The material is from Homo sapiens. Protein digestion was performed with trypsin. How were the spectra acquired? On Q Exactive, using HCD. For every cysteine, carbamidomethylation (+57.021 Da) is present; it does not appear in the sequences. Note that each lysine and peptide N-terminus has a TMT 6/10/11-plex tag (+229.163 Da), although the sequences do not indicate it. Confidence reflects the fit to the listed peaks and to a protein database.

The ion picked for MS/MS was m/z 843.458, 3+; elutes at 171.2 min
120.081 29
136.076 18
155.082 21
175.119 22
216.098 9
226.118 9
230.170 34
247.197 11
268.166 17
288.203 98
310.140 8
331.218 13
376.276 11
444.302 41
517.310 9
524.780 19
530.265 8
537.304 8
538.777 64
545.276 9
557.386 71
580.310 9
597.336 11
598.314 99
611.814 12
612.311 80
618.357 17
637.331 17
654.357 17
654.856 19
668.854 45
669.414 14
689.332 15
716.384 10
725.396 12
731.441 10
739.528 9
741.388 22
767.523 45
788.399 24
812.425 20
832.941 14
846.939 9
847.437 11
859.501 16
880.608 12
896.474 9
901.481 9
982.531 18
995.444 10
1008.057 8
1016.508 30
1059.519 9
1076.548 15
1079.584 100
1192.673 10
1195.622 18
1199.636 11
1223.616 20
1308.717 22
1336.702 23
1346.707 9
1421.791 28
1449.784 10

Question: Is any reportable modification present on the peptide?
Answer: The answer is no.

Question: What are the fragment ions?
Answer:
y1 +R 175.119
y2 +L 288.203
y5 +PPD 597.336
y6 +G 654.357
y7 +S 741.388
y8 +A 812.425
y10 +GL 982.531
y11 +P 1079.584
y12 +I 1192.673
b6 1076.548
b6++ 538.777
b7 +F 1223.616
b7++ 612.311
b8 +L 1336.702
b8++ 668.854
b9 +I 1449.784
b9++ 725.396
y5-NH3 580.310
y6-NH3 637.331
y17-H2O++ 896.474
b6-NH3 1059.519
b6-NH3++ 530.265
b9-H2O++ 716.384
a7 1195.622
a9 1421.791
int. PG 155.082
int. ASG 216.098
int. IPG 268.166
int. PPD 310.140
imm F 120.081
whole tag 230.170

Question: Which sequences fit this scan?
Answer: FRWENNFLIPGLASGPPDLR, probability 99%

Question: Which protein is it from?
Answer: Rab3 GTPase-activating protein catalytic subunit (RAB3GAP1, Q15042), residues 490 to 509.